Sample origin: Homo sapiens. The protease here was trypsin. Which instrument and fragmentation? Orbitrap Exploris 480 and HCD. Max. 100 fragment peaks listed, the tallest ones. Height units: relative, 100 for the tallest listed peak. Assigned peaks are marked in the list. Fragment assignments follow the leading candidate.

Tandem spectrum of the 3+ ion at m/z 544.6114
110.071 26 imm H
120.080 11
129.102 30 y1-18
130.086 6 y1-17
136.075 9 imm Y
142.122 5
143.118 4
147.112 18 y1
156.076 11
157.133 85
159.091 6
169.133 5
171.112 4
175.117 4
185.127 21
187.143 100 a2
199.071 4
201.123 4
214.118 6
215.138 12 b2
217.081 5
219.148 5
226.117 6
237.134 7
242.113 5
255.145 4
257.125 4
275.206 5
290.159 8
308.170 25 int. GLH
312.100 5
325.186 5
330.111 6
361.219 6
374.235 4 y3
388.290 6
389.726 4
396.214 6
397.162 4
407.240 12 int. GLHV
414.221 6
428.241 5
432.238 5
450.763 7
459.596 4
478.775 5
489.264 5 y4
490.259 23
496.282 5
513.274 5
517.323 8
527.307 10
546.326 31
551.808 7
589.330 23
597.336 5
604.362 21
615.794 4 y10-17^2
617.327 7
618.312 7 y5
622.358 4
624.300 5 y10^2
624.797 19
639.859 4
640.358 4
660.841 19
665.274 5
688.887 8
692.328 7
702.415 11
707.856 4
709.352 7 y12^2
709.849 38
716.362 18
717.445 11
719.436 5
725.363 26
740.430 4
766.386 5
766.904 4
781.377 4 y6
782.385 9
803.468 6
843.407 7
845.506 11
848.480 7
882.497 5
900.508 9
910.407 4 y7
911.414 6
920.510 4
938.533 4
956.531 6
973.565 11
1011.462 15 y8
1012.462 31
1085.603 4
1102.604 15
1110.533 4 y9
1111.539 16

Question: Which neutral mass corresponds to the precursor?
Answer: 1630.812 Da, calculated as (m/z − 1.00728) × 3.

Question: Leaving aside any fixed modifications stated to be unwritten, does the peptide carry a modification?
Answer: No, nothing to report.

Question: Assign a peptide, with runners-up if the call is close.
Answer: TIGLHVTEYEDNLK
ID confidence: 99%

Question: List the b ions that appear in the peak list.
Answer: b2.

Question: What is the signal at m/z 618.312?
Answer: It is y5 at m/z 618.312: the last 5 residues (EDNLK), charge 1+.

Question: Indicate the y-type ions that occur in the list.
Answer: y1, y3, y4, y5, y6, y7, y8, y9, y10 and y12.

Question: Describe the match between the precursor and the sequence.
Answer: We calculate m/z 544.6140, so the error is -4.8 ppm.